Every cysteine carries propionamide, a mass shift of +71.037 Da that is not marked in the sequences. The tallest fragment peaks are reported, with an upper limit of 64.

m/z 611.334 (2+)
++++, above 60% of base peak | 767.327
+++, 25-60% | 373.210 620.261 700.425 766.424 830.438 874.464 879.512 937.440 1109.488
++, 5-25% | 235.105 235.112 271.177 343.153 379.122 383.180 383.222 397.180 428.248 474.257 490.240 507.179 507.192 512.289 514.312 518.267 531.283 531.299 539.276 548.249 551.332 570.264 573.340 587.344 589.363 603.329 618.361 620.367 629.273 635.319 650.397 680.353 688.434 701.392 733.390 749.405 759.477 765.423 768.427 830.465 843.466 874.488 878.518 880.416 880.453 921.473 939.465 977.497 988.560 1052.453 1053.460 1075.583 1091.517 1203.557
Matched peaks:
m/z 373.210: y_3+ +PEK
m/z 474.257: y_4+ +T
m/z 587.344: y_5+ +L
m/z 700.425: y_6+ +I
m/z 874.464: y_7+ +C
m/z 235.105: b_2+ +FS
m/z 635.319: b_5+ +LCI
Best hit: FSLCILTPEK (prob. 0.99)
PTMs: only the fixed ones | Molecular formula: C56H92N12O16S | Calculated monoisotopic mass: 1220.6475 Da | Share of listed intensity explained: 17% | Bonds covered: 6 of 9 | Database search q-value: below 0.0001 | Protein match: Myosin phosphatase Rho-interacting protein (MPRIP, Q6WCQ1) | Organism: Homo sapiens | Precursor neutral mass: 1220.653 Da | Stretches of unproven order: F1-S2, P8-K10

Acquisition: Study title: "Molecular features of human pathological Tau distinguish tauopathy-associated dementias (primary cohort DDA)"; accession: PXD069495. organism=Homo sapiens. Recorded for this sample: material: cerebral cortex; clinical group: chronic traumatic encephalopathy; extract: sarkosyl-insoluble fraction. Peptides were produced with trypsin as the protease. MS/MS acquired on timsTOF Pro.